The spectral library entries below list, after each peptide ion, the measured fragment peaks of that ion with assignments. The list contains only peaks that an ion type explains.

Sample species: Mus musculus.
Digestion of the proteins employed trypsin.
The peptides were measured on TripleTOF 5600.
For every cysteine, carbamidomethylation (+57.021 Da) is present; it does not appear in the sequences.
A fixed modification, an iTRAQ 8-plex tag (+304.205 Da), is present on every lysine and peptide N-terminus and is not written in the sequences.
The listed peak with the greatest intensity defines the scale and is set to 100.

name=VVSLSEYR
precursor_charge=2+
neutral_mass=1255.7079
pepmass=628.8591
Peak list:
136.076 / 9 [imm Y], 158.094 / 12 [y(1)-NH3], 175.119 / 31 [y(1)], 321.156 / 6 [y(2)-NH3]
338.184 / 29 [y(2)], 404.279 / 34 [b(1)], 503.344 / 8 [b(2)], 554.260 / 6 [y(4)]
590.383 / 6 [b(3)], 737.353 / 6 [y(6)-NH3], 754.374 / 9 [y(6)], 853.441 / 31 [y(7)]
901.531 / 6 [b(6)-H2O], 919.526 / 8 [b(6)], 1256.714 / 100 [parent]
Assignment confidence: 99%